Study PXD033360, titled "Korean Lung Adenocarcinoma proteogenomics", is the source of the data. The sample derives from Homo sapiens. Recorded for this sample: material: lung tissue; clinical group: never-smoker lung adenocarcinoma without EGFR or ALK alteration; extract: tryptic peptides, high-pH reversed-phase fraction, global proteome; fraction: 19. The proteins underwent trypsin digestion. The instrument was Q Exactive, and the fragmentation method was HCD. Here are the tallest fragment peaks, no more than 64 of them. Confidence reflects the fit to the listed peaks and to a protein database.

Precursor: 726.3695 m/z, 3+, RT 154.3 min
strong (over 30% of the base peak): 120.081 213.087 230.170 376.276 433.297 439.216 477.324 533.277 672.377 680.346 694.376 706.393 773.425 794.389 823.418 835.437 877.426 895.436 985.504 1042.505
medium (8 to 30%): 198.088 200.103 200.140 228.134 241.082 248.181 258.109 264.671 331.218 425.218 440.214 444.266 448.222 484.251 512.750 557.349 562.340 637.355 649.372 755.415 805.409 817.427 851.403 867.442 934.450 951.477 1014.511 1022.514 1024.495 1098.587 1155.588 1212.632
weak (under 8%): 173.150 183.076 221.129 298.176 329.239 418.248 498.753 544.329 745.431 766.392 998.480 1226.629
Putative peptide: [TMT6plex]-TSDFNTFLAQEGC[Carbamidomethyl]TK[TMT6plex]
Probability: 99%
Modified residues: a TMT 6/10/11-plex tag on the N-terminus, carbamidomethylation on C13 and a TMT 6/10/11-plex tag on K15
Share of listed intensity explained: 55%
Bond coverage: 14 of 14
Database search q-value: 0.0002
Protein: Cysteine and histidine-rich domain-containing protein 1 (CHORDC1, Q9UHD1)
Position in protein: 199-213
Species: Homo sapiens
Measured neutral mass: 2176.087 Da
Residues the ladder does not order: none
Peak labels: 120.081 Imm-F; 200.103 internal AQ; 230.170 tag ion; 258.109 internal QE; 331.218 b1; 376.276 y1; 418.248 b2; 477.324 y2; 533.277 b3; 637.355 y3; 680.346 b4; 694.376 y4; 766.392 a5; 794.389 b5; 805.409 y5-H2O; 823.418 y5; 867.442 a6; 877.426 b6-H2O; 895.436 b6; 934.450 y6-NH3; 951.477 y6; 1014.511 a7; 1022.514 y7; 1024.495 b7-H2O; 1042.505 b7; 1155.588 b8; 1226.629 b9